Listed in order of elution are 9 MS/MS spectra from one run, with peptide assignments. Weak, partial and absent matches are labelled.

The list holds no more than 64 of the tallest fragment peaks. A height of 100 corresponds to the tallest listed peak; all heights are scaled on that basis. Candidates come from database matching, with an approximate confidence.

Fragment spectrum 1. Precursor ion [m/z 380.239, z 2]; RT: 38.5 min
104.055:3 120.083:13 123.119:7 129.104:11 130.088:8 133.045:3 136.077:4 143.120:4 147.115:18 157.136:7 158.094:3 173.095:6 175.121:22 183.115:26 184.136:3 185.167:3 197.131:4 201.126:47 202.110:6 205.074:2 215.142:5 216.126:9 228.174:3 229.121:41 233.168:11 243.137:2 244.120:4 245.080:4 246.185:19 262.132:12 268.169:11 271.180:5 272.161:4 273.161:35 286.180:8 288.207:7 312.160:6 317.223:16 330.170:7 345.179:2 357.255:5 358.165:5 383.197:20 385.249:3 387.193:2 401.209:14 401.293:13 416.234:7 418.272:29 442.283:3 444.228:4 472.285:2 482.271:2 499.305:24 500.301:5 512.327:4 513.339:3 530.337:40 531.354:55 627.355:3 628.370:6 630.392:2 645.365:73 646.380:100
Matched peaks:
y1: 147.115
y2: 246.185
y3: 317.223
y4: 418.272
y5: 531.354
y6: 646.380
b2: 229.121
y1-H2O: 129.104
y1-NH3: 130.088
y2-H2O: 228.174
y6-H2O: 628.370
a2: 201.126
internal-TA: 173.095
internal-IT-H2O: 197.131
internal-IT: 215.142
internal-ITA-H2O: 268.169
internal-ITA: 286.180
internal-DIT-H2O: 312.160
internal-DIT: 330.170
internal-ITAV: 385.249
internal-DITA: 401.209
Suggested sequence: LDITAVK
Match probability: 98%

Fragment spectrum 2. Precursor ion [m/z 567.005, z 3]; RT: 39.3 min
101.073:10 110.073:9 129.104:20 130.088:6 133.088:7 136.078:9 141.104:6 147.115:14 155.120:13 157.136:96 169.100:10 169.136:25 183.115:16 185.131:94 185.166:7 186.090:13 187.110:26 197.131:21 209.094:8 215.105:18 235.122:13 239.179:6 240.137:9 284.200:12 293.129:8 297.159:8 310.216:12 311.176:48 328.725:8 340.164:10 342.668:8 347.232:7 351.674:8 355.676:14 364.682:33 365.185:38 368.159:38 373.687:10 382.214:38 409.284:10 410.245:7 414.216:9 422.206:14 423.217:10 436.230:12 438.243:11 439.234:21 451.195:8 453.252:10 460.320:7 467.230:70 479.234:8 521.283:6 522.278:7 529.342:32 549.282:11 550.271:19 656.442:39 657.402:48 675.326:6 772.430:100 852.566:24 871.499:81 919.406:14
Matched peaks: no ion series assigned
Suggested sequence: unidentified

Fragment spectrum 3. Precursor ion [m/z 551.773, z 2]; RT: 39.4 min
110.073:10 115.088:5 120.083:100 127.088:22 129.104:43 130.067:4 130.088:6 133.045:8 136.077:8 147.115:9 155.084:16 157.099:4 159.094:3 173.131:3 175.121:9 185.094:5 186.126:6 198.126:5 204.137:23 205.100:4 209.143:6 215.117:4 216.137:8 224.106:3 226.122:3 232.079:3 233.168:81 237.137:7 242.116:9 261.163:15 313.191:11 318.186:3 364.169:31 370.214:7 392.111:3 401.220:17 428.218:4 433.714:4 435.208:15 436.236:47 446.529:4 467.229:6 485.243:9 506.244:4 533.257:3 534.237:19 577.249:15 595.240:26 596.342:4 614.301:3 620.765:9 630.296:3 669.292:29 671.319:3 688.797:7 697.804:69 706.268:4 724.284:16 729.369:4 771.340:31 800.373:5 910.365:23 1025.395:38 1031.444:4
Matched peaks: no ion series assigned
Suggested sequence: no peptide assigned

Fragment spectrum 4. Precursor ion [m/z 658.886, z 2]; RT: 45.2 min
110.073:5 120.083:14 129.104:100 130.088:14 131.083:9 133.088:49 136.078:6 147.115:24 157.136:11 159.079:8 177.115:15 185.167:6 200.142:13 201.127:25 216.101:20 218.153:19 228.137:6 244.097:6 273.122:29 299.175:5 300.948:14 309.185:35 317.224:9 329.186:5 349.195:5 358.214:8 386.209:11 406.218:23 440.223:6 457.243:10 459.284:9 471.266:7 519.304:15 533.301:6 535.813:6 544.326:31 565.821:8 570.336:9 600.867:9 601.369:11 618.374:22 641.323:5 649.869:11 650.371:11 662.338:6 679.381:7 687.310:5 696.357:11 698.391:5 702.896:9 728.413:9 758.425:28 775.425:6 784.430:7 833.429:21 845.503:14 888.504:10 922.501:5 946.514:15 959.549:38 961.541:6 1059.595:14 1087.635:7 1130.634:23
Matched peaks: no ion series assigned
Suggested sequence: unidentified

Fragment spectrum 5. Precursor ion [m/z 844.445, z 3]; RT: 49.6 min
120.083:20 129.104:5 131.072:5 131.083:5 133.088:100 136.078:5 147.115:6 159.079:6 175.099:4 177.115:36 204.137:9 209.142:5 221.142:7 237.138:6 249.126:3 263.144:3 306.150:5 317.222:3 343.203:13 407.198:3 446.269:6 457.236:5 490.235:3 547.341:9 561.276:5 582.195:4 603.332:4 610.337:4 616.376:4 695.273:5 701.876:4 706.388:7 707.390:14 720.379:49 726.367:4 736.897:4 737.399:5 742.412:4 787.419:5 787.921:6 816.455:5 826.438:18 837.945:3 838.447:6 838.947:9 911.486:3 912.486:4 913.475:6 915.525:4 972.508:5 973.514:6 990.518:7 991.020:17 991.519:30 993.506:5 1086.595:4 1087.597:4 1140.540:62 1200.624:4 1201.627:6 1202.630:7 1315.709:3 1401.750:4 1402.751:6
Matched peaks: no ion series assigned
Suggested sequence: no peptide assigned

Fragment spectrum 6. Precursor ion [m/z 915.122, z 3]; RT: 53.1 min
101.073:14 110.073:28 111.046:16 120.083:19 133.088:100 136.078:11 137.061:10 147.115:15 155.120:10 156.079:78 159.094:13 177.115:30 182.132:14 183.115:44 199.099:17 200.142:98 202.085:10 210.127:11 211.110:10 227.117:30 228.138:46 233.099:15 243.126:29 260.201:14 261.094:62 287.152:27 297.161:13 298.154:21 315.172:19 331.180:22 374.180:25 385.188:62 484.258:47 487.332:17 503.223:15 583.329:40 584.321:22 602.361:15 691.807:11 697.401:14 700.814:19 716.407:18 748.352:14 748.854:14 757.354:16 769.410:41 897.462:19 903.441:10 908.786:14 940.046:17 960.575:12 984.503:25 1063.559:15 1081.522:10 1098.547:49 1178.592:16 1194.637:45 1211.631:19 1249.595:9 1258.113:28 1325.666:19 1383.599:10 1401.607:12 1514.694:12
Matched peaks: no ion series assigned
Suggested sequence: no reliable match

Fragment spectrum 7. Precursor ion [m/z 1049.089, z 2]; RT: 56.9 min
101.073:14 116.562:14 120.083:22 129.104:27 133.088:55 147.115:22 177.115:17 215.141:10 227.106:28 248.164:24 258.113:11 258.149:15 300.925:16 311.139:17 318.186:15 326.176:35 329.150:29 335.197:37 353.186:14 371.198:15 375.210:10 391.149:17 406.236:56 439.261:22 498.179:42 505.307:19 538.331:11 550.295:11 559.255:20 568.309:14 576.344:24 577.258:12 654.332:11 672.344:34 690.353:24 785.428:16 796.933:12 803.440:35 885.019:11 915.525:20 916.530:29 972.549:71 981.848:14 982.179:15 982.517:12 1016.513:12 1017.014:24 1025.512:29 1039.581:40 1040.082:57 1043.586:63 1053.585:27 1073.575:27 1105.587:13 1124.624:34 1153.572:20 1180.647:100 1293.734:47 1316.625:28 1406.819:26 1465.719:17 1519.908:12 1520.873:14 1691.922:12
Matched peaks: no ion series assigned
Suggested sequence: no reliable match

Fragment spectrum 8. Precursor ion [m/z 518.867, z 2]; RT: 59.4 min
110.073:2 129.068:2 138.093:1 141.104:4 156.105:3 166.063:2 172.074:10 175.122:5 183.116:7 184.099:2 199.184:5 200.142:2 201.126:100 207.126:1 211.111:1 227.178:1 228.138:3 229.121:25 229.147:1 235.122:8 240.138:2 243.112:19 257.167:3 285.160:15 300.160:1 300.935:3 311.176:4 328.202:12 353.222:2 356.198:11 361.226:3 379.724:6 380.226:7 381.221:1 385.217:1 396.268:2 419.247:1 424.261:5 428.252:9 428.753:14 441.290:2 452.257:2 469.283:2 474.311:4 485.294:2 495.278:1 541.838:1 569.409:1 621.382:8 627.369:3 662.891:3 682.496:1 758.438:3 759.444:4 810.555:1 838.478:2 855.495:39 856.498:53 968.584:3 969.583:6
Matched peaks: no ion series assigned
Suggested sequence: not identified

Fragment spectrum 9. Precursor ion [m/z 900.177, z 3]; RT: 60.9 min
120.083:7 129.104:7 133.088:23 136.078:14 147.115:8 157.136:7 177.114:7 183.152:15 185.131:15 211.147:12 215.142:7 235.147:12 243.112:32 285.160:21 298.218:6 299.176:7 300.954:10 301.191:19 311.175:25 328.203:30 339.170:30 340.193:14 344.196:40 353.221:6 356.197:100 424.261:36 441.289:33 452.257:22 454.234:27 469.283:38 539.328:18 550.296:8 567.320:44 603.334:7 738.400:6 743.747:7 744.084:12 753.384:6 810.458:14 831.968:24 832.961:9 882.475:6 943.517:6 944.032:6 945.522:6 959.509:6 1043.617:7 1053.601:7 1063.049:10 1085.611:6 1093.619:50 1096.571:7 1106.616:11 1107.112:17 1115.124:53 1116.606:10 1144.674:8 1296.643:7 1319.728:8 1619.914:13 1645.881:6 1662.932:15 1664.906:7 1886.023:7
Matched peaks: no ion series assigned
Suggested sequence: no peptide assigned

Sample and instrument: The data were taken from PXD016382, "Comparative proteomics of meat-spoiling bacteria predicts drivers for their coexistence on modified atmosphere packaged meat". Conditions of this sample: material: bacterial cells; medium: meat simulation medium; time: exponential growth phase. Digested with trypsin. Instrument: Q Exactive HF-X; fragmentation: HCD.